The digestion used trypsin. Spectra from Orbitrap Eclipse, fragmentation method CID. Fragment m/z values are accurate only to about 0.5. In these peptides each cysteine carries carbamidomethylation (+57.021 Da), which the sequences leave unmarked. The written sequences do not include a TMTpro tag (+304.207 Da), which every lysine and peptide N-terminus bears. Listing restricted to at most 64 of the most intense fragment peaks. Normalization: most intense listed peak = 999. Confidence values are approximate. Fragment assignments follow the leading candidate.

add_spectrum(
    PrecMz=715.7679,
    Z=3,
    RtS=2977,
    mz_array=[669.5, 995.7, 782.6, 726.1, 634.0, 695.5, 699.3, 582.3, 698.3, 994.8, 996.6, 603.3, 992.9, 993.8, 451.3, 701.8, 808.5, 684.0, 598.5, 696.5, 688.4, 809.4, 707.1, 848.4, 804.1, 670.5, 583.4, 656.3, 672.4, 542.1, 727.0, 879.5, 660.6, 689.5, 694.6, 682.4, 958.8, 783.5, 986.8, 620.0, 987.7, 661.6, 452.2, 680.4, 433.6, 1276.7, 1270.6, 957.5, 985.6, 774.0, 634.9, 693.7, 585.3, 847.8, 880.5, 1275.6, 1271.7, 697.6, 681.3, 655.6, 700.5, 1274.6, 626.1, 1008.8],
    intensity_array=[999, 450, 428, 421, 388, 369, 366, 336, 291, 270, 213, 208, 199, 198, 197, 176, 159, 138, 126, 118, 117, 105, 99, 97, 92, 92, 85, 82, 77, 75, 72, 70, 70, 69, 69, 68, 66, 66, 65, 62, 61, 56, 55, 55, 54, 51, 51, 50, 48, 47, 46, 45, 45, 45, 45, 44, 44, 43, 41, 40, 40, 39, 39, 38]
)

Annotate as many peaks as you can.
m/z 451.3: y1 +K
m/z 582.3: y2 +M
m/z 695.5: y3 +I
m/z 808.5: y4 +I
m/z 879.5: y5 +A
m/z 598.5: b5++
m/z 634.0: b6++ +A
m/z 669.5: b7++ +A
m/z 726.1: b8++ +I
m/z 782.6: b9++ +I
m/z 848.4: b10++ or b2-H2O
m/z 452.2: y1 M+1
m/z 583.4: y2 M+1
m/z 696.5: y3 M+1
m/z 809.4: y4 M+1
m/z 880.5: y5 M+1

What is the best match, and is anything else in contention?
KETNNAAIIMK
Estimated probability: 0.99
Next best: nothing close

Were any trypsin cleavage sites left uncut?
1; cleavage was missed after K1.

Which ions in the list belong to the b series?
b5, b6, b7, b8 and b9.

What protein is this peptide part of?
Glia maturation factor beta (GMFB, P60983), residues 25 to 35.

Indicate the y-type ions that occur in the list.
y1, y2, y3, y4 and y5.